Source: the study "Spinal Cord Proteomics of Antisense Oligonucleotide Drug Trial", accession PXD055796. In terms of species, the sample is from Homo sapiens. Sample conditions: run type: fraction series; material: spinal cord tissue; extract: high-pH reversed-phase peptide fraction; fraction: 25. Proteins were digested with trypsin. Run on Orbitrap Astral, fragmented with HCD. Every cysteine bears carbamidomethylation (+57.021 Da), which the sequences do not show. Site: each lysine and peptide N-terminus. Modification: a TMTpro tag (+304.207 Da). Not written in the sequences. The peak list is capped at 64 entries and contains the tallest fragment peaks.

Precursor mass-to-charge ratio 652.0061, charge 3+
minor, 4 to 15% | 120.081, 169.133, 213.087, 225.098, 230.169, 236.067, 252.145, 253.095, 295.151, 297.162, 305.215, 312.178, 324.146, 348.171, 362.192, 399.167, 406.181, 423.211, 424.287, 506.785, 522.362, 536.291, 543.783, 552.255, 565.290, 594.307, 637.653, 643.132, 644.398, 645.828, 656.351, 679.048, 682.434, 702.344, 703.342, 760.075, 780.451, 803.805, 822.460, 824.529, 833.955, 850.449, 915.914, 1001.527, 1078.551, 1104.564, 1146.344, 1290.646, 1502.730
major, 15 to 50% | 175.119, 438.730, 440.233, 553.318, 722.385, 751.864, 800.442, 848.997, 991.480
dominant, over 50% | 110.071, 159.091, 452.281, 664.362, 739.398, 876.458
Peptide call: FPDWLDHWLQHR
Confidence: 0.99
Lower-ranked matches: none
Modifications: only the fixed ones; Elemental formula: C87[13C]7H129N23[15N]2O21; Monoisotopic mass: 1952.9970 Da; Precursor error: -0.3 ppm; Intensity explained: 78%; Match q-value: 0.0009; Taxon: Homo sapiens; Order not shown by the fragments: none
Interpreted peaks: [(110.071, "immonium H"), (120.081, "immonium F"), (159.091, "immonium W"), (175.119, "y1"), (213.087, "int(PD)"), (225.098, "int(DH-CO)"), (253.095, "int(DH)"), (295.151, "y2-NH3"), (305.215, "intact tag"), (312.178, "y2"), (324.146, "int(HW)"), (399.167, "int(PDW)"), (423.211, "y3-NH3"), (424.287, "a1"), (438.730, "y6 2+"), (440.233, "y3"), (452.281, "b1"), (536.291, "y4-NH3"), (543.783, "y8-H2O 2+"), (552.255, "int(WLDH)"), (553.318, "y4"), (565.290, "int(HWLQ)"), (645.828, "y9 2+"), (664.362, "b3"), (703.342, "y10 2+"), (739.398, "y5"), (751.864, "y11 2+"), (850.449, "b4"), (876.458, "y6"), (991.480, "y7"), (1078.551, "b6"), (1104.564, "y8"), (1290.646, "y9"), (1502.730, "y11")]